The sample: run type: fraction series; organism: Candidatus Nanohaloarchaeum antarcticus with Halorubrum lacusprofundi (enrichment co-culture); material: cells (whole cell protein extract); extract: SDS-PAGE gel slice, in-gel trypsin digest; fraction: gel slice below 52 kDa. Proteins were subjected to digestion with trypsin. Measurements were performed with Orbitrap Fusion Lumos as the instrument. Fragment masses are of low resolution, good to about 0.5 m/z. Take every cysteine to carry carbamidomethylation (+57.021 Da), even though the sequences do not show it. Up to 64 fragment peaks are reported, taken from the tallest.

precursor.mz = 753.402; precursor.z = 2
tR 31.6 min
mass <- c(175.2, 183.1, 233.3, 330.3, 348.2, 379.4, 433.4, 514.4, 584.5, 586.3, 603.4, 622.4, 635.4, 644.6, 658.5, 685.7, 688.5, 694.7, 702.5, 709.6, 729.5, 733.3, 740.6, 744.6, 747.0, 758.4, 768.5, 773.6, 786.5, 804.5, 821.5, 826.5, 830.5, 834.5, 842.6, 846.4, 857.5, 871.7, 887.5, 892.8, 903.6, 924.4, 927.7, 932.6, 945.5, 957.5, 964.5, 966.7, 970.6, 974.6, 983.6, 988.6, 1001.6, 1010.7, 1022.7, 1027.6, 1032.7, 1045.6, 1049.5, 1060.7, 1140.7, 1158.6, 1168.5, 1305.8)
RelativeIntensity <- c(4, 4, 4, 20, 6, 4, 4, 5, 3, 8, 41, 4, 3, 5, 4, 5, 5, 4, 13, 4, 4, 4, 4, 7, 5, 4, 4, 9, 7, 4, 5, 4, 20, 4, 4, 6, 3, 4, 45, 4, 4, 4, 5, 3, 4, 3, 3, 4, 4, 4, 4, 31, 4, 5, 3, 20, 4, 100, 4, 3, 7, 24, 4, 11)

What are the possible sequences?
VTFLGTGGAVPTTER
Match confidence: very high, 99%
Competing matches: none

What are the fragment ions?
y1 175.2
y5 603.4
y6 702.5
y7 773.6
y8 830.5
y9 887.5
y10 988.6
y11 1045.6
y12 1158.6
y13 1305.8
b3 348.2
b8 733.3
b9 804.5
b10 903.6
y5-NH3 586.3
y10-H2O 970.6
y11-H2O 1027.6
y12-H2O 1140.7
b2-H2O 183.1
b3-H2O 330.3
b7-H2O 658.5
b9-H2O 786.5
a4 433.4

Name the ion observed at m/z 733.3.
What appears at m/z 733.3 is b8, namely the first 8 residues (VTFLGTGG), charge 1+.